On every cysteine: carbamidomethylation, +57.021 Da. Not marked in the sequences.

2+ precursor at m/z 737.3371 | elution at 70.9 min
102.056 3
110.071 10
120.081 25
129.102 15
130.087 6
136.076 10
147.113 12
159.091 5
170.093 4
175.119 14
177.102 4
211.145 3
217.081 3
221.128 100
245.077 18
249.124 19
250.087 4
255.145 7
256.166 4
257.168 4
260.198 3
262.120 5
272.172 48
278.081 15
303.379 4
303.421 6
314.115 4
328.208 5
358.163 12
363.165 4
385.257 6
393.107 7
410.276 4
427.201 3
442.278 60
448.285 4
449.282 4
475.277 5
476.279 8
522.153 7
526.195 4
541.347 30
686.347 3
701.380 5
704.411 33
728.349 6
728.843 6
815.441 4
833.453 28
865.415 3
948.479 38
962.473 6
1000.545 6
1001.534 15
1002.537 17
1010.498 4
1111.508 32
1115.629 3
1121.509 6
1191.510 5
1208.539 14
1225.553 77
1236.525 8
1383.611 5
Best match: TFNM[+31.9898]DEYVGLPR
Posterior probability: 0.90
Elemental formula: C64H96N16O22S | Explained intensity: 72% | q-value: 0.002
Interpreted peaks: {"imm. E": 102.056, "imm. F": 120.081, "imm. Y": 136.076, "y1": 175.119, "int. LP": 211.145, "int. DE-CO": 217.081, "a2": 221.128, "int. DE": 245.077, "b2": 249.124, "int. NM[+31.9898]-CO": 250.087, "y2-NH3": 255.145, "int. FN": 262.120, "y2": 272.172, "int. NM[+31.9898]": 278.081, "b3": 363.165, "y3": 385.257, "int. NM[+31.9898]D": 393.107, "y4": 442.278, "int. NM[+31.9898]DE": 522.153, "b4": 526.195, "y5": 541.347, "y6": 704.411, "y7-H2O": 815.441, "y7": 833.453, "y8": 948.479, "y9": 1111.508, "y10": 1225.553}

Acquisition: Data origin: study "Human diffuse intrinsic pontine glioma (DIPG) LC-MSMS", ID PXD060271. The sample material stems from Homo sapiens. The digestion used trypsin. Fragment spectra were generated by HCD and measured on Q Exactive HF.